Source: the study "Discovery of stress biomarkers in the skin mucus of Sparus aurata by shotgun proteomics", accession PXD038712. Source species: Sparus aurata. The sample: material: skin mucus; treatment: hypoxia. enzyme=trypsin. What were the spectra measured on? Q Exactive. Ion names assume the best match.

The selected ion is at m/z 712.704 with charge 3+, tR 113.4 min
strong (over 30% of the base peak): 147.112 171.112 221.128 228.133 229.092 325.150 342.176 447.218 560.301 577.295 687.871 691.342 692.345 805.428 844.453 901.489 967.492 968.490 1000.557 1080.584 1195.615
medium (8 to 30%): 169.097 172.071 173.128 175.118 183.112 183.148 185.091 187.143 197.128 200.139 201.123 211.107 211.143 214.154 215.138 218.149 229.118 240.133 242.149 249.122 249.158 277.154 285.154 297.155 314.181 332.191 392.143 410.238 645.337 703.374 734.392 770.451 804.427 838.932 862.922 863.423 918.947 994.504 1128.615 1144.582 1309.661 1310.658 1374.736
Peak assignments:
* 147.11 = y(1)
* 171.11 = b(2)
* 577.30 = y(5)
* 687.87 = y(13)(2+)
* 844.45 = y(8)
* 1374.74 = y(13)
Peptide call: AVTFEDVPAAYKPGIPFEGK
Confidence: strong, 90%
Calculated monoisotopic mass: 2135.0939 Da
Explained intensity: 14%
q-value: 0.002
Source protein: Alpha-2-macroglobulin-like (LOC115569121, A0A671ULM8)
Organism: Sparus aurata
Further peaks fit a co-eluting peptide: INGGIYLMIDNAK [z=2] - y(2) 218.15, b(2) 228.13, b(3) 285.15, y(3) 332.19, b(4) 342.18, y(4) 447.22, y(5) 560.30, y(6) 691.34, y(7) 804.43, y(8) 967.49